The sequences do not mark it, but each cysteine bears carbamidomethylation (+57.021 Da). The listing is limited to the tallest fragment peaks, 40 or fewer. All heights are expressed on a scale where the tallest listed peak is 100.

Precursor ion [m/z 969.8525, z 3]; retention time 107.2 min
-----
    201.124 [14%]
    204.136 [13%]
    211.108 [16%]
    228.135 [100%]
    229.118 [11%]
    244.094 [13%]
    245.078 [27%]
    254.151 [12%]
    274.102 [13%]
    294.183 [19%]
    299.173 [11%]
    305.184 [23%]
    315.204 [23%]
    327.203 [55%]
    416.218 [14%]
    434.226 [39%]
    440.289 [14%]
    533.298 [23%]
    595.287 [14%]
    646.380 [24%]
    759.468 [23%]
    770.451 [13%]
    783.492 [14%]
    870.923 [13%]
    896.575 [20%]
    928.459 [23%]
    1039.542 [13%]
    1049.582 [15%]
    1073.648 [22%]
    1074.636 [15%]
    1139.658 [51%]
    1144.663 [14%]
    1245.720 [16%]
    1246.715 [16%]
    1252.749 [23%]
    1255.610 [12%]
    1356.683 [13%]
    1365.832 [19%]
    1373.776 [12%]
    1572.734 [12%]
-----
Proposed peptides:
1) QGIDESALEELEDILIGADIGVRPVQK [uncertain, 60%]
Peak annotations:
-----
    201.124 [14%] = ?
    204.136 [13%] = ?
    211.108 [16%] = ?
    228.135 [100%] = ?
    229.118 [11%] = ?
    244.094 [13%] = ?
    245.078 [27%] = ?
    254.151 [12%] = ?
    274.102 [13%] = ?
    294.183 [19%] = ?
    299.173 [11%] = b3
    305.184 [23%] = ?
    315.204 [23%] = ?
    327.203 [55%] = ?
    416.218 [14%] = ?
    434.226 [39%] = ?
    440.289 [14%] = ?
    533.298 [23%] = ?
    595.287 [14%] = ?
    646.380 [24%] = ?
    759.468 [23%] = ?
    770.451 [13%] = ?
    783.492 [14%] = y7
    870.923 [13%] = ?
    896.575 [20%] = y8
    928.459 [23%] = ?
    1039.542 [13%] = ?
    1049.582 [15%] = ?
    1073.648 [22%] = ?
    1074.636 [15%] = ?
    1139.658 [51%] = y11
    1144.663 [14%] = ?
    1245.720 [16%] = ?
    1246.715 [16%] = ?
    1252.749 [23%] = y12
    1255.610 [12%] = ?
    1356.683 [13%] = ?
    1365.832 [19%] = y13
    1373.776 [12%] = ?
    1572.734 [12%] = ?
-----

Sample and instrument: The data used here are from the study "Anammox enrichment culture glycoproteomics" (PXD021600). Species listed for the study: Candidatus Kuenenia stuttgartensis and Candidatus Brocadia sapporoensis. Conditions of this sample: material: enrichment culture biomass. Digestion of the proteins employed trypsin. These are HCD spectra acquired on Q Exactive.